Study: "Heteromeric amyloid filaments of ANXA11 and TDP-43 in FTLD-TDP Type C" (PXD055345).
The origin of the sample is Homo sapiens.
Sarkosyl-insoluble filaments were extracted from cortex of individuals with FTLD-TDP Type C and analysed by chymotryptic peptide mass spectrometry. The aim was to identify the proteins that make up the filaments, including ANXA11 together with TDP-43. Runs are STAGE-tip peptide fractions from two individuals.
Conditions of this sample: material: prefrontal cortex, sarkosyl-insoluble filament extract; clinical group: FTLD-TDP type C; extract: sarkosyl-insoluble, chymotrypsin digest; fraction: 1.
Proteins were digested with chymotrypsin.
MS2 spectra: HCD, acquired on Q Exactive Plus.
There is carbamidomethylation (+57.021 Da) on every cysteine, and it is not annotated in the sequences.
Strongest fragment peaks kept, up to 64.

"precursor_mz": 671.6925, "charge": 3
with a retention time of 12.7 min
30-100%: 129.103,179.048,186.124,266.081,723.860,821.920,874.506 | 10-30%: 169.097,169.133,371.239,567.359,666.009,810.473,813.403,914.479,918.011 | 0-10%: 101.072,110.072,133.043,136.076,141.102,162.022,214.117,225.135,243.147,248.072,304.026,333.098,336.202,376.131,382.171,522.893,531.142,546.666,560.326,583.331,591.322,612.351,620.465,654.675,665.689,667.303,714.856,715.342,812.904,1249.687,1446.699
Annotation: 821.920 = y16²⁺, 186.124 = b2, 723.860 = y14²⁺, 266.081 = y2, 179.048 = y1, 874.506 = b18²⁺, 371.239 = b4, 810.473 = b17²⁺, 914.479 = y18²⁺, 666.009 = parent-NH3³⁺, 813.403 = y16-NH3²⁺, 567.359 = b6, 169.097 = b2-NH3, 918.011 = b19²⁺, 714.856 = y14-H2O²⁺, 665.689 = parent-H2O³⁺, 376.131 = y3-H2O, 812.904 = y16-H2O²⁺, 101.072 = Q immonium, 1446.699 = y14, 715.342 = y14-NH3²⁺, 248.072 = y2-H2O, 243.147 = b3, 225.135 = b3-H2O, 133.043 = C(cam) immonium
Hits: {"GKGKPVPTQGSRKGGALQSC": "highly likely, 90%"}
PTMs: only the fixed ones
Chemical formula: C83H145N29O27S
Calculated mass: 2012.0585 Da
Explained intensity: 71%
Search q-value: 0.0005
Protein's organism: Homo sapiens
Neutral mass: 2012.056 Da
Peptide ends: one end was not made by the enzyme
Order not fixed by the main ion series: G1-K2, P5-V6, P7-L17